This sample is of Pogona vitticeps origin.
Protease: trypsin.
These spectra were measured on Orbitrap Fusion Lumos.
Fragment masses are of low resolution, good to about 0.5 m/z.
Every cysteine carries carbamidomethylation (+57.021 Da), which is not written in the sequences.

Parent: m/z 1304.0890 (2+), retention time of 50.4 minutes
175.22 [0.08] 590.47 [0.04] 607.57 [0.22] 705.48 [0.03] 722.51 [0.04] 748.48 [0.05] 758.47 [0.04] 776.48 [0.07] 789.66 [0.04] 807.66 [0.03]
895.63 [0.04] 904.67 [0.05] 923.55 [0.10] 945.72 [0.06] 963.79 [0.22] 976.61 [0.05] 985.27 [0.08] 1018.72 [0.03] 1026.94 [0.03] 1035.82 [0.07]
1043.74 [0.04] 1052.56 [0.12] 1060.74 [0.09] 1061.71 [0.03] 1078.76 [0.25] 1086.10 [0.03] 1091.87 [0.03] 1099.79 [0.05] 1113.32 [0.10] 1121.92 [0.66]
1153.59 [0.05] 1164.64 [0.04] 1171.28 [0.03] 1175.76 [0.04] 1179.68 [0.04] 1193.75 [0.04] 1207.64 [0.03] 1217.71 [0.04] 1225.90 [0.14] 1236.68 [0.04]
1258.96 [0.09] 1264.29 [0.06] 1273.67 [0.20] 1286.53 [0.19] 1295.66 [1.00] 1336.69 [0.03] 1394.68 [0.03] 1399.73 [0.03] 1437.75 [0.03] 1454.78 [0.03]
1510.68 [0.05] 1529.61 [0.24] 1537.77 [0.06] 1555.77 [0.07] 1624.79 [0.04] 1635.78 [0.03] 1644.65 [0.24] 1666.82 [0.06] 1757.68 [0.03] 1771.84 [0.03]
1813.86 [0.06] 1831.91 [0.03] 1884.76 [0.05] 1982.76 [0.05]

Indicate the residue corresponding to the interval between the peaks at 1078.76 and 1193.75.
Taking the difference yields 114.99, in agreement with aspartate (D), residue mass 115.03.

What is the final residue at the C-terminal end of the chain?
Arginine, written R.

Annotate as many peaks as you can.
y1+ +R (175.22) | y4+ +IYR (607.57) | y5+ +D (722.51) | y7+ +IK (963.79) | y8+ +D (1078.76) | y9+ +D (1193.75) | y11+ +TC (1454.78) | y12+ +T (1555.77) | y14+ +FE (1831.91) | y15++ +H (985.27) | y16++ +T (1035.82) | y17++ +T (1086.10) | y18++ +A (1121.92) | b7+ (776.48) | b8+ +F (923.55) | b9+ +E (1052.56) | b10+ +T (1153.59) | b13+ +TCD (1529.61) | b14+ +D (1644.65) | b15+ +I (1757.68) | y4-NH3+ (590.47) | y5-NH3+ (705.48) | y7-H2O+ (945.72) | y8-H2O+ (1060.74) | y9-H2O+ (1175.76) | y10-NH3+ (1336.69) | y11-NH3+ (1437.75) | y12-H2O+ (1537.77) | y13-H2O+ (1666.82) | y14-H2O+ (1813.86) | b7-H2O+ (758.47) | b11-H2O+ (1236.68) | a7+ (748.48) | a8+ (895.63)

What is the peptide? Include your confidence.
  SYDATTHFETTCDDIKDIYRR (confidence 99%)

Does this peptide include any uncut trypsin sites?
Missed after K16 and R20; count 2.

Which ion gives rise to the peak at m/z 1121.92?
For m/z 1121.92, the assignment is y18++: the last 18 residues (ATTHFETTCDDIKDIYRR), charge 2+.